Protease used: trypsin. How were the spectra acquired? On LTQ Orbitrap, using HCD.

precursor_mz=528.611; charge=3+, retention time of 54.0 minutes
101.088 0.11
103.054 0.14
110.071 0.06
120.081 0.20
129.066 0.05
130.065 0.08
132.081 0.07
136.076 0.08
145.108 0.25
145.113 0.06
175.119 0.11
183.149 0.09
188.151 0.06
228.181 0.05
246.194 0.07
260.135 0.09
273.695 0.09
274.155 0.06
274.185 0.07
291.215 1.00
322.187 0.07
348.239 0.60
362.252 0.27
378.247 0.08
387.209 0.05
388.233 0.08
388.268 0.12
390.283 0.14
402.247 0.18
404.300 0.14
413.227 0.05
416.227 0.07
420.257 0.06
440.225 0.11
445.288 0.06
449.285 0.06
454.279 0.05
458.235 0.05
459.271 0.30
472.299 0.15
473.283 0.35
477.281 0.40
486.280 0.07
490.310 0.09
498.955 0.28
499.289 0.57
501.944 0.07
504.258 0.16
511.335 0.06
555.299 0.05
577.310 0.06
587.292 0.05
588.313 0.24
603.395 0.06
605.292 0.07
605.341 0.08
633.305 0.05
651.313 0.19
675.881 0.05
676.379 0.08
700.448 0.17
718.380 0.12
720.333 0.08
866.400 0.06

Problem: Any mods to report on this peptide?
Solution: Reportable modification: yes; an iTRAQ 4-plex tag on the N-terminus and an iTRAQ 4-plex tag on K11.

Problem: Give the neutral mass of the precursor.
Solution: The expression (m/z − 1.00728) × 3 evaluates to 1582.811 Da.

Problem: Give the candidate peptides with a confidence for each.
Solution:
1) [iTRAQ4plex]-EFTESQLQEGK[iTRAQ4plex]: very strong, 99%

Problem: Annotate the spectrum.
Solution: imm(F) 120.081; b1 274.155; y1-NH3 274.185; y1 291.215; y2 348.239; y3-H2O 459.271; y3 477.281; b3-H2O 504.258; y4-NH3 588.313; y4 605.341; b4-H2O 633.305; b4 651.313; b5-H2O 720.333; b6 866.400

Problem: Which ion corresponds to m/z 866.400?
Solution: The peak at m/z 866.400 comes from b6, that is, the first 6 residues (EFTESQ), charge 1+.

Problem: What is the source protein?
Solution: Transgelin (TAGLN, Q01995), residues 162 to 172.

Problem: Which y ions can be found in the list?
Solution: y1, y2, y3 and y4.

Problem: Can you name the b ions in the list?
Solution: b1, b4 and b6.